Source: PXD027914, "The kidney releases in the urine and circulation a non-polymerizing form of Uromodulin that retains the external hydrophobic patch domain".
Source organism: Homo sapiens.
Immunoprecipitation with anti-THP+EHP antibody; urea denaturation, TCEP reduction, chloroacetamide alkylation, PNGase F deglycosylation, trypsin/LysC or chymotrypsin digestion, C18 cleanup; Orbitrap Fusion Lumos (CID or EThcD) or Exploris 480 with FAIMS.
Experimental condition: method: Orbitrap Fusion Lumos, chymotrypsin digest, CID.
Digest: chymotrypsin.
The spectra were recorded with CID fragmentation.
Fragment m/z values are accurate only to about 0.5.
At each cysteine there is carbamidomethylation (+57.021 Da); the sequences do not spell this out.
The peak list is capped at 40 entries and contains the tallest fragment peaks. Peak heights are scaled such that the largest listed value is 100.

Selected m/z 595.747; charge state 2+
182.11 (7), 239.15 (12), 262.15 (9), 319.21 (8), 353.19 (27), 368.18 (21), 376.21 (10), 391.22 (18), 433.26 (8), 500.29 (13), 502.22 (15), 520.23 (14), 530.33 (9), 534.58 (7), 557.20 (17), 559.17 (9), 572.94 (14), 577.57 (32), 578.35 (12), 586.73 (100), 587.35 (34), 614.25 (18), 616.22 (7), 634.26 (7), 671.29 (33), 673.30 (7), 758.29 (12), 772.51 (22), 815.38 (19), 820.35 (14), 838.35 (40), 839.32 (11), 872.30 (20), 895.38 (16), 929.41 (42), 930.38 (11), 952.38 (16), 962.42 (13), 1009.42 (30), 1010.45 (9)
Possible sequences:
  GGFGGGSGGGFGGGY, probability 0.99
Share of listed intensity explained: 75%; Backbone bonds with an ion: 12 of 14; Protein: Keratin, type I cytoskeletal 9 (KRT9, P35527); Protein positions: 113-127; Organism: Homo sapiens; Termini: one end was not made by the enzyme; Residues whose order the peaks leave open: G1-F3
Peak assignments: y1 at 182.11; y2 at 239.15; y4 at 353.19; y5 at 500.29; y6 at 557.20; y7 at 614.25; y8 at 671.29; y9 at 758.29; y10 at 815.38; y11 at 872.30; y12 at 929.41; b3 at 262.15; b4 at 319.21; b5 at 376.21; b6 at 433.26; b7 at 520.23; b9 at 634.26; b11 at 838.35; b12 at 895.38; b13 at 952.38; b14 at 1009.42; b7-H2O at 502.22; b8-H2O at 559.17; b9-H2O at 616.22; b10-H2O at 673.30; b11-H2O at 820.35; prec-H2O++ at 586.73; b11 isotope at 839.32; y12 isotope at 930.38; b14 isotope at 1010.45